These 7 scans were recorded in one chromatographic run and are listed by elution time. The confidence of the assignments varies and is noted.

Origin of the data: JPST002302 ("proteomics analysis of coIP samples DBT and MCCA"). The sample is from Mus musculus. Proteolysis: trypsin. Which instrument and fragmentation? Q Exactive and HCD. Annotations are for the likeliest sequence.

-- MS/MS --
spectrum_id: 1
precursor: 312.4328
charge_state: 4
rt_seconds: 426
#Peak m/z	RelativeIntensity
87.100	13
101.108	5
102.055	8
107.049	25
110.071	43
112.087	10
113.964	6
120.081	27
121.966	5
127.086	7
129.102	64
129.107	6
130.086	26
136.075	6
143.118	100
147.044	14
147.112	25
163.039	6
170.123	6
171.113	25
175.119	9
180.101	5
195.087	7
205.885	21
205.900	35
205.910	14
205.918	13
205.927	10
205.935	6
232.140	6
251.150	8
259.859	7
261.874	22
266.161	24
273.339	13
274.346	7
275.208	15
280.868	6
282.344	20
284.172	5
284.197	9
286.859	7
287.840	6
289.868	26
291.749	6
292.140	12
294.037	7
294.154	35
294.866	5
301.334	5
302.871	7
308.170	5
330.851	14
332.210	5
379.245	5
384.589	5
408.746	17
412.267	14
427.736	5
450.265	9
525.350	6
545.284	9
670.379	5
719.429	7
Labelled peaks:
* 101.108 = imm(K)
* 110.071 = imm(H)
* 129.102 = y1-H2O
* 130.086 = y1-NH3
* 143.118 = a2
* 147.112 = y1
* 171.113 = b2
* 275.208 = y2
* 284.197 = b3
* 292.140 = internal-PGH
* 308.170 = internal-GHI
* 379.245 = internal-IHK
* 408.746 = y7^2+
* 412.267 = y3
* 525.350 = y4
* 670.379 = internal-PGHIHK
* 719.429 = y6
ID: IGIM[+15.9949]PGHIHKK (0.99)
Taxon: Mus musculus

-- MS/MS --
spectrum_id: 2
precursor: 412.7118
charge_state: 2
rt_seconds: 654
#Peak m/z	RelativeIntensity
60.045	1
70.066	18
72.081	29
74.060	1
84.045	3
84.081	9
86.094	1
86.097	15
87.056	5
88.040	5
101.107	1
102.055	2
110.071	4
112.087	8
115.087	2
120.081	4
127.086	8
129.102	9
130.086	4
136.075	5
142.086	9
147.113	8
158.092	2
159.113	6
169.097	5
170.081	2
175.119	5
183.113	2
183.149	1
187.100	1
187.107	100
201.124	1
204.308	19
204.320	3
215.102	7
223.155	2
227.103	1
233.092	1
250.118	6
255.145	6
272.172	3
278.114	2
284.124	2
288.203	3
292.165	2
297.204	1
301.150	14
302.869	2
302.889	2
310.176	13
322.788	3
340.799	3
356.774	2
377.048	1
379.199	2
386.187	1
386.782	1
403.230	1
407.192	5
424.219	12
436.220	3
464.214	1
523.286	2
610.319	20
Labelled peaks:
* 60.045 = imm(S)
* 72.081 = imm(V)
* 84.081 = imm(K-NH3)
* 87.056 = imm(N)
* 88.040 = a1
* 101.107 = imm(K)
* 129.102 = y1-H2O
* 130.086 = y1-NH3
* 136.075 = imm(Y)
* 147.113 = y1
* 187.107 = a2
* 215.102 = b2
* 250.118 = internal-NY-CO
* 278.114 = internal-NY
* 284.124 = b3-H2O
* 292.165 = y2-H2O
* 301.150 = internal-SVN
* 310.176 = y2
* 407.192 = y3-NH3
* 424.219 = y3
* 464.214 = internal-SVNY
* 523.286 = y4
* 610.319 = y5
ID: DVSVNYK (0.99)
Taxon: Mus musculus

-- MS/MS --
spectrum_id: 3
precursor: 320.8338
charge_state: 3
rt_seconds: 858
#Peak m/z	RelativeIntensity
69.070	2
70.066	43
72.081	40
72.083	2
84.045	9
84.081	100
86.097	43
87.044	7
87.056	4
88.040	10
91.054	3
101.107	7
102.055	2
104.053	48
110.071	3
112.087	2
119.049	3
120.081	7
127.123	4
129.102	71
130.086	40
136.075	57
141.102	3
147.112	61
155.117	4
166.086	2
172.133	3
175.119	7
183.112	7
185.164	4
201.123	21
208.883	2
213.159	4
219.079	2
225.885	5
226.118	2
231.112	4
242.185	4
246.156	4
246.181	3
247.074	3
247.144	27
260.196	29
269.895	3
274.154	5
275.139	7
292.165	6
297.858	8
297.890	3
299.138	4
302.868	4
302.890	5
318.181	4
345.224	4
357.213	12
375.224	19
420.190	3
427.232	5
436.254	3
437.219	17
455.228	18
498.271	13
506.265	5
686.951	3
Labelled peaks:
* 84.081 = imm(K-NH3)
* 86.097 = imm(L/I)
* 88.040 = imm(D)
* 101.107 = a1
* 104.053 = imm(M)
* 129.102 = y1-H2O
* 130.086 = y1-NH3
* 136.075 = imm(Y)
* 147.112 = y1
* 219.079 = internal-MD-CO
* 242.185 = y2-H2O
* 247.074 = internal-MD
* 260.196 = y2
* 274.154 = b2-H2O
* 275.139 = b2-NH3
* 292.165 = b2
* 357.213 = y3-H2O
* 375.224 = y3
* 427.232 = a3
* 437.219 = b3-H2O
* 455.228 = b3
* 506.265 = y4
ID: KYYMDLK (0.99)
Taxon: Mus musculus

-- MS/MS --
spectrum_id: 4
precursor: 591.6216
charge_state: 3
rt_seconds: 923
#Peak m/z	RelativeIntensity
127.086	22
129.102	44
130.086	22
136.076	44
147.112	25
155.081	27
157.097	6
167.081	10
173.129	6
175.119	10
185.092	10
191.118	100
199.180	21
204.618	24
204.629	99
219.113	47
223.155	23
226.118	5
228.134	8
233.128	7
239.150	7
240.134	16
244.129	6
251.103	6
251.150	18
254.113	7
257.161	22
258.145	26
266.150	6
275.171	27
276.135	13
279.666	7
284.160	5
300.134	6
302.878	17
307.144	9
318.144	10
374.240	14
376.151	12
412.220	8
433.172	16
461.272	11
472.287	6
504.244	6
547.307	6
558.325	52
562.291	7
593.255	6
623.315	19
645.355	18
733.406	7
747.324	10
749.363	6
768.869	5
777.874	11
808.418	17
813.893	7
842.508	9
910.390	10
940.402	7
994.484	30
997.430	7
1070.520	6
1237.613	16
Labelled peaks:
* 127.086 = internal-GP-CO
* 129.102 = y1-H2O
* 130.086 = y1-NH3
* 136.076 = imm(Y)
* 147.112 = y1
* 155.081 = internal-GP
* 157.097 = internal-SP-CO
* 167.081 = internal-SP-H2O
* 185.092 = internal-SP
* 191.118 = a2
* 219.113 = b2
* 226.118 = internal-AGP
* 228.134 = internal-VQ
* 244.129 = internal-DK
* 251.103 = internal-YS
* 257.161 = y2-H2O
* 258.145 = y2-NH3
* 266.150 = internal-PSV-H2O
* 275.171 = y2
* 276.135 = b3
* 279.666 = y5^2+
* 284.160 = internal-PSV
* 318.144 = internal-GPY
* 374.240 = y3
* 376.151 = internal-PYD
* 412.220 = internal-PSVQ
* 433.172 = internal-GPYD
* 461.272 = y4
* 504.244 = internal-PYDK
* 558.325 = y5
* 645.355 = y6
* 749.363 = y13^2+
* 768.869 = y14-H2O^2+
* 777.874 = y14^2+
* 808.418 = y7
* 994.484 = y9
* 1237.613 = y11
ID: FAGPYDKGEYSPSVQK (0.99)
Taxon: Mus musculus

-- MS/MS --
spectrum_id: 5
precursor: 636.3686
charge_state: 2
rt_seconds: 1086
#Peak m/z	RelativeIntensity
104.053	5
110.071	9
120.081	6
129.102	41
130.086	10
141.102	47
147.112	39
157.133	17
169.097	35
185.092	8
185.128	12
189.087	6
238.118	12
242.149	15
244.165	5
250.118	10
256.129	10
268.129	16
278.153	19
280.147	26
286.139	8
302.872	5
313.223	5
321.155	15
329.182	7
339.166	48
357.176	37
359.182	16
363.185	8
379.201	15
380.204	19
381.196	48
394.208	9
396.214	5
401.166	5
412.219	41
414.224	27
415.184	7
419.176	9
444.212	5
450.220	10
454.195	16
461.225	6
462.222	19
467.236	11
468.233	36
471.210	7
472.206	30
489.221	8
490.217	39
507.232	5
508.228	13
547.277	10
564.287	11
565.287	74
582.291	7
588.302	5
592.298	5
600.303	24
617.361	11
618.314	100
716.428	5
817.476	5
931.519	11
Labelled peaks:
* 129.102 = y1-H2O
* 130.086 = y1-NH3
* 147.112 = y1
* 157.133 = a2
* 185.128 = b2
* 242.149 = b3
* 617.361 = y6
* 716.428 = y7
* 817.476 = y8
* 931.519 = y9
ID: ALGVNTVGAQTLK (0.90)
Taxon: Mus musculus

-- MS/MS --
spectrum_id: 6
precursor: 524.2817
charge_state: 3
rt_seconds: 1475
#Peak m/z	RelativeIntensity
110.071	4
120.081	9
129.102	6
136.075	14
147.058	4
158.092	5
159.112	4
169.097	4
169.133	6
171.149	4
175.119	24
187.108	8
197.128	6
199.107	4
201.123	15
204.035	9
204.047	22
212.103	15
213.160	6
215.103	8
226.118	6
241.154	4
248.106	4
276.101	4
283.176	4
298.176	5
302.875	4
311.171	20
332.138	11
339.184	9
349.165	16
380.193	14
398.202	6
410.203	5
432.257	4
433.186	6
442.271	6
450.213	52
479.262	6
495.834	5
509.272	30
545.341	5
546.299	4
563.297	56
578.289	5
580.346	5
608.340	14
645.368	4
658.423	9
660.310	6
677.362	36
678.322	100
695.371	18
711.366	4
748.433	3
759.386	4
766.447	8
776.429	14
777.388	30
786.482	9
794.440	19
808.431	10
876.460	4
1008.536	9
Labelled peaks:
* 158.092 = y1-NH3
* 169.133 = a2
* 175.119 = y1
* 197.128 = b2
* 298.176 = b3
* 311.171 = internal-PNV
* 380.193 = y6-H2O^2+
* 398.202 = internal-PNVS
* 410.203 = internal-PTPN
* 509.272 = b5
* 580.346 = a6
* 608.340 = b6
* 677.362 = b7-H2O
* 695.371 = b7
* 759.386 = y6-H2O
* 766.447 = a8
* 776.429 = b8-H2O
* 777.388 = y6
* 794.440 = b8
* 876.460 = y7
ID: VPTPNVSVIDLTC[+57.0215]R (0.50) or VPTPNVSIVDLTC[+57.0215]R (0.25) or other (0.25)
These differ by one swap of neighbours.
Looks chimeric with: YPQLLSGIR [z=2] - y4 432.257, y5 545.341, y6 658.423, y7 786.482

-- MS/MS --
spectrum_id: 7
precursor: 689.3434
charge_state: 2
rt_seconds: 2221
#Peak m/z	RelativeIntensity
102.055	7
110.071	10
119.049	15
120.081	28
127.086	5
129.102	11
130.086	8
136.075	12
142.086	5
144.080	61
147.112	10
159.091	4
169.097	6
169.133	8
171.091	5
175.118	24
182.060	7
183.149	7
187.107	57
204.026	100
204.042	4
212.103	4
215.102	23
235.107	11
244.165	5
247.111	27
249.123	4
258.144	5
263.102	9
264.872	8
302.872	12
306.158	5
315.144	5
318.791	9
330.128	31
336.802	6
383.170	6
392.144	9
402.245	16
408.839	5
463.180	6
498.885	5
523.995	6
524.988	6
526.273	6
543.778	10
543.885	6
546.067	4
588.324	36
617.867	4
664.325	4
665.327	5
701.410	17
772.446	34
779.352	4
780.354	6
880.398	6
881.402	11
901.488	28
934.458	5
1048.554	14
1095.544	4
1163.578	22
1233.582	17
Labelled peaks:
* 102.055 = imm(E)
* 120.081 = imm(F)
* 159.091 = imm(W)
* 175.118 = y1
* 187.107 = a2
* 215.102 = b2
* 315.144 = internal-WGA
* 330.128 = b3
* 392.144 = internal-DFE
* 402.245 = y4
* 463.180 = internal-DFEA
* 588.324 = y5
* 701.410 = y6
* 772.446 = y7
* 901.488 = y8
* 1048.554 = y9
* 1163.578 = y10
ID: DVDFEAIWGAVR (0.99)
Taxon: Mus musculus